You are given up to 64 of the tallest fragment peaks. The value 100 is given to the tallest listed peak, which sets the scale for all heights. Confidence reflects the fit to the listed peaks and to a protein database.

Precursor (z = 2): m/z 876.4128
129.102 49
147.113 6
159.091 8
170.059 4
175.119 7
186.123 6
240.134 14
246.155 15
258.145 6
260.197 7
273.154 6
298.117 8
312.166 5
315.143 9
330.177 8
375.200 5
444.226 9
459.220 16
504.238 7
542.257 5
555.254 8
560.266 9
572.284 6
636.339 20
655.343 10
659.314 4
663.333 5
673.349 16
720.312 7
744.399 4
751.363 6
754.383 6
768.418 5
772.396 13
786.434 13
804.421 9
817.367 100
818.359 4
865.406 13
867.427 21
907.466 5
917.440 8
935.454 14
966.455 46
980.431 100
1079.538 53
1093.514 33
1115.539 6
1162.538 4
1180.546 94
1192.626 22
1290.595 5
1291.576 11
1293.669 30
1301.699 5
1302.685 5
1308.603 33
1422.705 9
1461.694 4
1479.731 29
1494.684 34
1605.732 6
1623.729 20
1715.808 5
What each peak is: 159.091 -> W immonium; 175.119 -> y1; 240.134 -> b2-H2O; 246.155 -> y2; 258.145 -> b2; 315.143 -> internal WQ; 375.200 -> y3; 444.226 -> b3; 504.238 -> y4; 555.254 -> b4-NH3; 572.284 -> b4; 659.314 -> b5; 720.312 -> y6; 744.399 -> a6; 754.383 -> b6-H2O; 772.396 -> b6; 817.367 -> y7; 907.466 -> a7; 917.440 -> b7-H2O; 935.454 -> b7; 980.431 -> y8; 1093.514 -> y9; 1162.538 -> y10-H2O; 1180.546 -> y10; 1290.595 -> y11-H2O; 1291.576 -> y11-NH3; 1308.603 -> y11; 1494.684 -> y12; 1605.732 -> y13-H2O; 1623.729 -> y13
Top hit: KEWQSIYPSEEEAR (confidence 99%)
PTMs: none
Error: -3.0 ppm
Bond coverage: 12 of 13
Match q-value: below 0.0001
Precursor neutral mass: 1750.811 Da
Order taken from the database: S9-E10

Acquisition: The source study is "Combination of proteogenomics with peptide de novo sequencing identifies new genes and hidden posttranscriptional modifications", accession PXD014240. Taxonomy: Sordaria macrospora. Cleavage enzyme: trypsin.